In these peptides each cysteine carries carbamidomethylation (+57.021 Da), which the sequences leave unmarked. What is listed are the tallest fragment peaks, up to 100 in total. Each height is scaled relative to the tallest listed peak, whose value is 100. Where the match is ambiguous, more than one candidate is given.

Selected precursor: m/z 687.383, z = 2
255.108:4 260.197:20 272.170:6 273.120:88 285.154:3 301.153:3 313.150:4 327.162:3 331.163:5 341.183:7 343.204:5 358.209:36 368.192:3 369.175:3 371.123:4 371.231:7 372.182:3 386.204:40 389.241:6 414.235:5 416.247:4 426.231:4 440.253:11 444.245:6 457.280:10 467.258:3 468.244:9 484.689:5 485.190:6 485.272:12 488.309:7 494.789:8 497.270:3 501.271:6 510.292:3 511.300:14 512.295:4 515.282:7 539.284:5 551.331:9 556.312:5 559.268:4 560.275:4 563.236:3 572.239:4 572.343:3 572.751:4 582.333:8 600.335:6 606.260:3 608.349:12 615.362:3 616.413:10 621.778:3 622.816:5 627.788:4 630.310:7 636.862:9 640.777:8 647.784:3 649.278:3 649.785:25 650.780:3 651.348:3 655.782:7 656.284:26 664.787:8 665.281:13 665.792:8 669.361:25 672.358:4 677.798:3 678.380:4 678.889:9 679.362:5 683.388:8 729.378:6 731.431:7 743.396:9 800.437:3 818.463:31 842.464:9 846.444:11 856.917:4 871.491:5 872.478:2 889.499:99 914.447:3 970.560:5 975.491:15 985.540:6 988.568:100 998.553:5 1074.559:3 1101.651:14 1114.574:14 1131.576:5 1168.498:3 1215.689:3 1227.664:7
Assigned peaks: 260.197: y2 | 389.241: y3 | 488.309: y4 | 731.431: y6 | 818.463: y7 | 889.499: y8 | 988.568: y9 | 494.789: y9^2 | 1101.651: y10 | 551.331: y10^2 | 1215.689: y11 | 608.349: y11^2 | 636.862: y12^2 | 273.120: b3 | 386.204: b4 | 485.272: b5 | 556.312: b6 | 985.540: b10 | 1114.574: b11 | 1227.664: b12 | 371.231: y3-H2O | 871.491: y8-H2O | 872.478: y8-NH3 | 970.560: y9-H2O | 255.108: b3-H2O | 368.192: b4-H2O | 369.175: b4-NH3 | 467.258: b5-H2O | 468.244: b5-NH3 | 539.284: b6-NH3 | 358.209: a4 | 457.280: a5 | 678.380: prec-H2O^2 | 285.154: internal-GNI | 313.150: internal-SDK-H2O | 331.163: internal-SDK
First choice: TGNIVASDKVELK 99%
Modified residues: none; Matched intensity: 60%; Backbone bonds with an ion: 11 of 12; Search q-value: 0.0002; Precursor neutral mass: 1372.751 Da

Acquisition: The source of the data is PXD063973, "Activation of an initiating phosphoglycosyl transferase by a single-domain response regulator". The biological material was derived from Myxococcus xanthus DK 1622. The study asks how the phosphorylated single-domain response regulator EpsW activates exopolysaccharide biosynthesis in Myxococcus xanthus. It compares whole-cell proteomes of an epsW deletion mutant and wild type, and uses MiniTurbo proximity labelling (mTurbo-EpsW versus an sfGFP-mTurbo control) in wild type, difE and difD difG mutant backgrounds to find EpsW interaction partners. Recorded for this sample: strain: DK1622 background; material: cells. Proteins were proteolysed with trypsin. Mass spectrometer Orbitrap Exploris 480, fragmentation HCD.